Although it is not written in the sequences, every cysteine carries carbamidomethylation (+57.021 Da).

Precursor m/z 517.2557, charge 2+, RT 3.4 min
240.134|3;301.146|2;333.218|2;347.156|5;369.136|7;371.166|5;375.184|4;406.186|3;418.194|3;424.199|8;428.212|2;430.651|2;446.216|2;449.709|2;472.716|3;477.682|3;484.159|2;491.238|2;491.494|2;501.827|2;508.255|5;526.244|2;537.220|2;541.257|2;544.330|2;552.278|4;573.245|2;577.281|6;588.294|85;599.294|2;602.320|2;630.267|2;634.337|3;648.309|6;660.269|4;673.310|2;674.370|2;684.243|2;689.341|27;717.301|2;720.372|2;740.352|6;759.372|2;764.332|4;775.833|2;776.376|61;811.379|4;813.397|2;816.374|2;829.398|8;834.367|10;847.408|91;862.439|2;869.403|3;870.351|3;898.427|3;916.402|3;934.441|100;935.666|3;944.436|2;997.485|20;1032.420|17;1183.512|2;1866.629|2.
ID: VSASTPSEGAK
How sure: 0.99
Elemental formula: C42H72N12O18
Calculated mass: 1032.5088 Da
Share of listed intensity explained: 68%
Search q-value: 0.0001
From protein: FAD/NAD(P)-binding domain-containing protein (PDIGIT_LOCUS12401, A0A9W4UP32)
Residues: 234-244
Assigned peaks:
y5: 491.238
y6 +P: 588.294
y7 +T: 689.341
y8 +S: 776.376
y9 +A: 847.408
y10 +S: 934.441
b5: 446.216
b9: 816.374
y9-H2O: 829.398
b3-H2O: 240.134
b5-H2O: 428.212
b10-H2O: 869.403
p-H2O(2+): 508.255
int SAST: 347.156

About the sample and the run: The sample was taken from Periconia digitata. Sample conditions: strain: Y3 (CNCM I-4278); material: mycelium. Cleavage enzyme: trypsin. Spectra from timsTOF Pro.